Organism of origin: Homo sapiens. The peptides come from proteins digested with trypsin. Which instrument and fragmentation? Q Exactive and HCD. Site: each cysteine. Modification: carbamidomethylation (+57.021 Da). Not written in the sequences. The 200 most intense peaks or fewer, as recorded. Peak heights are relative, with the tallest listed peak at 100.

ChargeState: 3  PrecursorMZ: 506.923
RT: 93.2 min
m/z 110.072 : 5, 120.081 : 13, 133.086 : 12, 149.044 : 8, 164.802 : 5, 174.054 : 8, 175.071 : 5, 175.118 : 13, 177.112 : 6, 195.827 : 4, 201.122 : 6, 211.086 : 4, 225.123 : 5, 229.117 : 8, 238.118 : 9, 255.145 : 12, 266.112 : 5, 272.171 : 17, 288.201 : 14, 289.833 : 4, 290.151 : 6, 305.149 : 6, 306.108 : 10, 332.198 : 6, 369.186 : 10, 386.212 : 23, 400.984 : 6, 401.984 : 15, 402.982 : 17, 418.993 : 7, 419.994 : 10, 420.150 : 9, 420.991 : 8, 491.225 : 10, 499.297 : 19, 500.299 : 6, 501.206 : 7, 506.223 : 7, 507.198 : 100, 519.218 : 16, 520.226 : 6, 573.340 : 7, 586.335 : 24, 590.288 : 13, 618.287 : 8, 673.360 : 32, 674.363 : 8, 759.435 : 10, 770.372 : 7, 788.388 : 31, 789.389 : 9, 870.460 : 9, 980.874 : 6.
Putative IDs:
1. GGSW[Dioxidation]VVIDSSINPR, probability 85%
Modifications: dioxidation on W4 | Elemental formula: C65H103N19O23 | Calculated monoisotopic mass: 1517.7474 Da | Intensity explained: 49% | Bond coverage: 10 of 13 | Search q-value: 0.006 | Observed mass: 1517.747 Da | Residues whose order the peaks leave open: G1-W4
Matched peaks: 175.118 (y1 +R), 272.171 (y2 +P), 386.212 (y3 +N), 499.297 (y4 +I), 586.335 (y5 +S), 673.360 (y6 +S), 788.388 (y7 +D), 420.150 (b4), 519.218 (b5 +V), 618.287 (b6 +V), 255.145 (y2-NH3), 369.186 (y3-NH3), 770.372 (y7-H2O), 501.206 (b5-H2O), 491.225 (a5), 590.288 (a6), 175.071 (int SS), 201.122 (int SI), 229.117 (int ID), 306.108 (int SW[Dioxidation]), 500.299 (y4 iso1), 520.226 (b5 iso1), 674.363 (y6 iso1), 789.389 (y7 iso1)